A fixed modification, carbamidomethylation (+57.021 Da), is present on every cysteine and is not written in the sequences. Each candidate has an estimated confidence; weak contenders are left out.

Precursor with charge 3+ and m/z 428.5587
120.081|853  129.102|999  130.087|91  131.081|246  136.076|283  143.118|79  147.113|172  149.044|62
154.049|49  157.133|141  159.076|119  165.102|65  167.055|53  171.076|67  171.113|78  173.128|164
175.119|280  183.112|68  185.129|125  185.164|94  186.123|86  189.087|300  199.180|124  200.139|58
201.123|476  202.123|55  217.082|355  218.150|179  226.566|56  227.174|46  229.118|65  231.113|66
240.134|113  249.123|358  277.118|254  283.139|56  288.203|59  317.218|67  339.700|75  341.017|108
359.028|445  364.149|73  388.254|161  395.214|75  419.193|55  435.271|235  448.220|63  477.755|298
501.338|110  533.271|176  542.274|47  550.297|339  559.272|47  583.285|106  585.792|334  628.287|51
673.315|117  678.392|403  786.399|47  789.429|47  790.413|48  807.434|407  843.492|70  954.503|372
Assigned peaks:
- y1, 175.12
- y2, 288.20
- y3, 435.27
- y4, 550.30
- y5, 678.39
- y5(2+), 339.70
- y6, 807.43
- y7, 954.50
- y7(2+), 477.76
- y8(2+), 542.27
- y9(2+), 585.79
- b2, 201.12
- y4-NH3, 533.27
- y6-H2O, 789.43
- y6-NH3, 790.41
- y6-H2O(2+), 395.21
- b2-H2O, 183.11
- a2, 173.13
- internal-SE-CO, 189.09
- internal-SE, 217.08
- internal-EF-CO, 249.12
- internal-EF, 277.12
- internal-SEF, 364.15
- imm F, 120.08
Plausible peptides:
* LSEFEKDFIR, probability 99%
Mods: none
Error: -1.2 ppm
Backbone bonds with an ion: 9 of 9
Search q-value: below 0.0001
Protein match: Uncharacterized protein (Ferpe_0003, H9U9H3)
Species: Fervidobacterium pennivorans
Measured neutral mass: 1282.654 Da
Order not fixed by the main ion series: none

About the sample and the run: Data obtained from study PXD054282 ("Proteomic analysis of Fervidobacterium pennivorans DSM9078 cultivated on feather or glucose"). Sample from Fervidobacterium pennivorans DSM 9078. Conditions of this sample: strain: DSM 9078; genome: CP003260. The proteins underwent trypsin digestion. The experiment used Orbitrap Exploris 480 as its mass spectrometer.